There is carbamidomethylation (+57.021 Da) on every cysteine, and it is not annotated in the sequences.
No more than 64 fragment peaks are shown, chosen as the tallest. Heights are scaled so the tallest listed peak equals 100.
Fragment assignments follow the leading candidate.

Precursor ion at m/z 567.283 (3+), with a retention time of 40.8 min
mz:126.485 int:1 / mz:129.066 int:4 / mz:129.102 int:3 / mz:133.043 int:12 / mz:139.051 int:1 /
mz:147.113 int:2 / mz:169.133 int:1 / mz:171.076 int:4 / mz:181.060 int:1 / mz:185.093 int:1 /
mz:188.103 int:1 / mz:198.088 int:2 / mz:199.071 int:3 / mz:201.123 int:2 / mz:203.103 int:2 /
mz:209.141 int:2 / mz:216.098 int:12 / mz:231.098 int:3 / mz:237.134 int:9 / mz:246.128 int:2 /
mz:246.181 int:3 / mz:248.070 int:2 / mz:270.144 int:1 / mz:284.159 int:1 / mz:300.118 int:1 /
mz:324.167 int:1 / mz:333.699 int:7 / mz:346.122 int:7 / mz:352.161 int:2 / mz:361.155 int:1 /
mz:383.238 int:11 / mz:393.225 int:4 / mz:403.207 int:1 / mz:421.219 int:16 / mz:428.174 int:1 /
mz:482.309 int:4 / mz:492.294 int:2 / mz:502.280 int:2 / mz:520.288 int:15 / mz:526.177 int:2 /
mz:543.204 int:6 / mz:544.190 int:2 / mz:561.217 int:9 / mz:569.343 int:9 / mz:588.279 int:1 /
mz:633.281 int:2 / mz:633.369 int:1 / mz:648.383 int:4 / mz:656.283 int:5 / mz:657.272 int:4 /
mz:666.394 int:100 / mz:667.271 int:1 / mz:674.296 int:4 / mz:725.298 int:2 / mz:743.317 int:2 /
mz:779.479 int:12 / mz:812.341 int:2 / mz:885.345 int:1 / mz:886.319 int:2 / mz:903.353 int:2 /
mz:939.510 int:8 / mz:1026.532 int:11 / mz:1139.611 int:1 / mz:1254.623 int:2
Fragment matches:
y1-H2O: 129.10
imm. C(cam): 133.04
y1: 147.11
internal-PS: 185.09
a2: 188.10
b2-H2O: 198.09
b2-NH3: 199.07
internal-LS: 201.12
internal-TE-CO: 203.10
internal-VH-CO: 209.14
b2: 216.10
internal-TE: 231.10
internal-VH: 237.13
y2: 246.18
internal-SC: 248.07
internal-PSV: 284.16
b3-NH3: 300.12
internal-SVH: 324.17
y6(2+): 333.70
internal-TED: 346.12
internal-LSC: 361.16
y3: 383.24
internal-PSVH: 421.22
b4-H2O: 428.17
y4: 482.31
internal-PSVHV: 520.29
b5-H2O: 543.20
b5-NH3: 544.19
b5: 561.22
y5: 569.34
y6-H2O: 648.38
b6-H2O: 656.28
b6-NH3: 657.27
y6: 666.39
b6: 674.30
b7-H2O: 743.32
y7: 779.48
b8-H2O: 903.35
y8: 939.51
y9: 1026.53
y10: 1139.61
Best hit: TNTEDLSCLPSVHVK (high)
Chemical formula: C71H118N20O26S
Calculated mass: 1698.8247 Da
Explained intensity: 88%
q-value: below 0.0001
From protein: Presequence protease, mitochondrial (SMACR_03968, A0A8S9A362)
Protein positions: 542-556
Species: Sordaria macrospora
Neutral mass: 1698.827 Da
Order not fixed by the main ion series: T1-N2, T3-D5

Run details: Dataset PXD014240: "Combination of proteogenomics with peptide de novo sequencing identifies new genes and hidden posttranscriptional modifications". This sample is of Sordaria macrospora origin. The sample: strain: R19027 (wild type); genotype: wild type; genome: PRJNA391581; material: mycelium; time: 7 days; medium: BMM liquid medium; method: trypsin digestion, pH 8. The protein sample was treated with trypsin for digestion.